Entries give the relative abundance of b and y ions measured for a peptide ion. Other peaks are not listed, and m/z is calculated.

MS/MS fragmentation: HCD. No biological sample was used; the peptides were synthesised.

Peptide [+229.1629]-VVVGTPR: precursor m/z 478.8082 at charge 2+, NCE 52
175.119	75	y1
272.172	34	y2
329.239	100	b1
428.307	91	b2
430.241	7	y4
527.375	25	b3
529.309	8	y5
584.397	25	b4
628.378	5	y6

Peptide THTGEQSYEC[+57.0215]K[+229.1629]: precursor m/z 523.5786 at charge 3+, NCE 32
239.114	15	b2
268.657	16	y2++
327.646	4	b6++
333.178	3	y3++
340.162	5	b3
371.162	8	b7++
376.276	46	y1
397.183	5	b4
414.710	2	y4++
526.226	13	b5
536.306	100	y2
654.284	15	b6
665.349	69	y3
741.316	31	b7
828.412	7	y4
904.380	6	b8
915.444	5	y5
1033.422	6	b9

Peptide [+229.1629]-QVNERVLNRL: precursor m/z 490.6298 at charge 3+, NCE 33
358.229	50	b1
385.753	100	y6++
402.246	50	y3
428.746	100	b5++
457.297	50	b2
515.330	50	y4
571.340	50	b3
591.843	100	b8++
614.398	100	y5